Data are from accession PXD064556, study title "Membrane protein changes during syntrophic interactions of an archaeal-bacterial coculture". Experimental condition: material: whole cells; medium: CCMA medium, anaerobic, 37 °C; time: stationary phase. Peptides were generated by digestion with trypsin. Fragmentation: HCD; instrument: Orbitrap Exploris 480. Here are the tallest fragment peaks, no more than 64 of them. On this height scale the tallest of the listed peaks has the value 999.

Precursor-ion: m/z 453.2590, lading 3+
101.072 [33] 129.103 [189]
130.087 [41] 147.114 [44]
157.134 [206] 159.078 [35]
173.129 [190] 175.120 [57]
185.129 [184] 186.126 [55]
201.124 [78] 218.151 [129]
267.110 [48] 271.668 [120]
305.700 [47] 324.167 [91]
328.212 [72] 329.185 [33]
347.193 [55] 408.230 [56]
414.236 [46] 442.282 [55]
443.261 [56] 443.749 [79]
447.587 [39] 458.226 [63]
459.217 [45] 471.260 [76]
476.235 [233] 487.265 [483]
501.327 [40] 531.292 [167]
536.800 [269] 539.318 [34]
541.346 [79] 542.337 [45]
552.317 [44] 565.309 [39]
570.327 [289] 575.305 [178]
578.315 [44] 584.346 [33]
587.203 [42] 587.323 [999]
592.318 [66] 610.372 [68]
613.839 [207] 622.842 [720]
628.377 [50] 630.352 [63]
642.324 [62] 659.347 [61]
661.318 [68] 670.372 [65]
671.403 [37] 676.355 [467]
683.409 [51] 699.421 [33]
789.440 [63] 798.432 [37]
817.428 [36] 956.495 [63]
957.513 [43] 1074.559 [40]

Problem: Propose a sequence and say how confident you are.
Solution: IATVSAQGELGRR
Posterior probability: 0.99

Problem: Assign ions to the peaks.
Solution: 101.072 [immonium Q]; 157.134 [a2+]; 159.078 [int SA]; 173.129 [int TV-CO]; 175.120 [y1+]; 185.129 [b2+]; 201.124 [int TV]; 408.230 [y7++]; 443.749 [y8++]; 447.587 [precursor-NH3+++]; 487.265 [y9++]; 501.327 [y4+]; 536.800 [y10++]; 578.315 [y11-H2O++]; 587.323 [y11++]; 613.839 [y12-H2O++]; 622.842 [y12++]; 670.372 [y6-NH3+]; 798.432 [y7-NH3+]; 956.495 [y9-NH3+]
Likely interfering peptide: VGKEGVITVEEAK, 3+, precursor 453.59. Ions: 147.114 [y1+]; 218.151 [y2+]; 347.193 [y3+]; 414.236 [b4+]; 471.260 [b5+]; 476.235 [y4+]; 570.327 [b6+]; 575.305 [y5+]; 676.355 [y6+]; 683.409 [b7+]; 789.440 [y7+]